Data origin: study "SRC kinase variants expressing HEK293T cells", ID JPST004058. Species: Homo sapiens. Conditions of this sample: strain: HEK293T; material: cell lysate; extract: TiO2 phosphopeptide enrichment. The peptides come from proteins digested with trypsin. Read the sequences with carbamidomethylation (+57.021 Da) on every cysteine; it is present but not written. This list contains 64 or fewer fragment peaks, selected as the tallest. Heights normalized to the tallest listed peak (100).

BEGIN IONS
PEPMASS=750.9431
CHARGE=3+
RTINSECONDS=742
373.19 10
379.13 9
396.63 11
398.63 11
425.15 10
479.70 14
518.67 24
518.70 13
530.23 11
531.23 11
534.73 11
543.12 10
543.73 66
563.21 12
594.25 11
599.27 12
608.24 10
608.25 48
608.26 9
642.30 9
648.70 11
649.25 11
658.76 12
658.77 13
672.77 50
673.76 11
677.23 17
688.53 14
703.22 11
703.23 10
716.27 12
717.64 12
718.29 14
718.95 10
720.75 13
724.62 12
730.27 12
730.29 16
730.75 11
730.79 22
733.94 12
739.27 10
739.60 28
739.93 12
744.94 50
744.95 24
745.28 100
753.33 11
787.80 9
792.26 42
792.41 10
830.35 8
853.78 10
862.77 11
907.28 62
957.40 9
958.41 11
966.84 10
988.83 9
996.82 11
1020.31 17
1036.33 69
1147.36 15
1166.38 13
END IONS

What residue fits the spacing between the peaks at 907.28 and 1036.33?
A residue mass of 129.04, that of glutamate (E), matches the observed gap of 129.05.

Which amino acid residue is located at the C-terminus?
Arginine (R)

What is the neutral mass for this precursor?
2249.807 Da, obtained as 3 × (m/z − 1.00728).

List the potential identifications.
KFNHDGEEEEEDDDY[Phospho]GSR
Posterior probability: 99%

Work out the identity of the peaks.
373.19 is b3-17 | 396.63 is y6^2 | 518.67 is y8^2 | 534.73 is b9-18^2 | 543.73 is b9^2 | 608.25 is b10^2 | 642.30 is b5 | 672.77 is b11^2 | 677.23 is y5 | 703.22 is y11-18^2 | 718.29 is prec-98^3 | 730.29 is b12^2 | 730.79 is b12^2+i | 744.94 is prec-18^3 | 745.28 is prec-17^3 | 787.80 is b13^2 | 792.26 is y6 | 853.78 is y14-18^2 | 862.77 is y14^2 | 907.28 is y7 | 957.40 is b8 | 958.41 is b8+i | 966.84 is b15^2 | 1036.33 is y8 | 1147.36 is y9-18

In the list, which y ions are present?
y5, y6, y7, y8 and y14.

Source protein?
Zinc finger CCCH domain-containing protein 14 (ZC3H14, Q6PJT7), residues 307 to 324.

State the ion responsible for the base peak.
At m/z 745.28: prec-17^3, corresponding to the whole peptide after loss of ammonia.